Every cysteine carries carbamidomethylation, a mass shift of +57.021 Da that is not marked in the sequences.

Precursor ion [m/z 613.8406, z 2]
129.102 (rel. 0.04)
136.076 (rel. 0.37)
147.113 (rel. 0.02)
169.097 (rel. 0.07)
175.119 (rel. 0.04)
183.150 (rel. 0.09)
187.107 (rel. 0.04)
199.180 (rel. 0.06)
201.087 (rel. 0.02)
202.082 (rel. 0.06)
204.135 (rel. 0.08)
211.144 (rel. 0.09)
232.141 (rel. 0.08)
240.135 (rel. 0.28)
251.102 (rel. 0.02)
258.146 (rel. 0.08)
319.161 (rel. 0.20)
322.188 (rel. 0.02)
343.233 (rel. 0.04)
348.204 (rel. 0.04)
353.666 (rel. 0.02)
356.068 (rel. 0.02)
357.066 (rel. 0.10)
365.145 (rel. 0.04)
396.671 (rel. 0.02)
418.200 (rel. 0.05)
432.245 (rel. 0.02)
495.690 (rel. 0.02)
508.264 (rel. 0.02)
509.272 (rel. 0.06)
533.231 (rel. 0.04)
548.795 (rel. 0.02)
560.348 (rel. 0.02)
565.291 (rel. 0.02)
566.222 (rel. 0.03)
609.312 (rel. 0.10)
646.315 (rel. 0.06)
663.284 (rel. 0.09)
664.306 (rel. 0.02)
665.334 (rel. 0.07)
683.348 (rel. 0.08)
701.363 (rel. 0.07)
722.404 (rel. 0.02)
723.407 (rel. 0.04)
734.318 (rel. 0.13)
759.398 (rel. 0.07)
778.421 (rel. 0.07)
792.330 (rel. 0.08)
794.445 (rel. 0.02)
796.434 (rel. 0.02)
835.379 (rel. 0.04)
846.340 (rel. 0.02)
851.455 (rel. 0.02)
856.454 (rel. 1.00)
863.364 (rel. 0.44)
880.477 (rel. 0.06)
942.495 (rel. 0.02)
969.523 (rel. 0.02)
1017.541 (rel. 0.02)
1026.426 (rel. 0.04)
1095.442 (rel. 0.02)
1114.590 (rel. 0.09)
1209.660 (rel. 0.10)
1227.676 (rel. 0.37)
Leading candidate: VSALPLIDADGR
Estimated confidence: 0.99
Modifications: none
Formula: C53H91N15O18
Explained intensity: 34%
Protein's organism: Trichoplusia ni
Residues whose order the peaks leave open: V1-S2, A9-D10
Fragment annotation:
175.119 y1
232.141 y2
418.200 y4
533.231 y5
646.315 y6
759.398 y7
856.454 y8
969.523 y9
187.107 b2
258.146 b3
169.097 b2-H2O
240.135 b3-H2O

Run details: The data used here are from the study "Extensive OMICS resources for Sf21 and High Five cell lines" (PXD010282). The study's record names Spodoptera frugiperda and Trichoplusia ni. Conditions of this sample: strain: High Five; material: cells; extract: tryptic peptides, high pH reversed-phase prefractionated; method: MaxQuant Andromeda peak list, HCD FTMS. Protease used: trypsin. Fragment peaks have been charge-reduced to 1+ wherever their charge could be determined.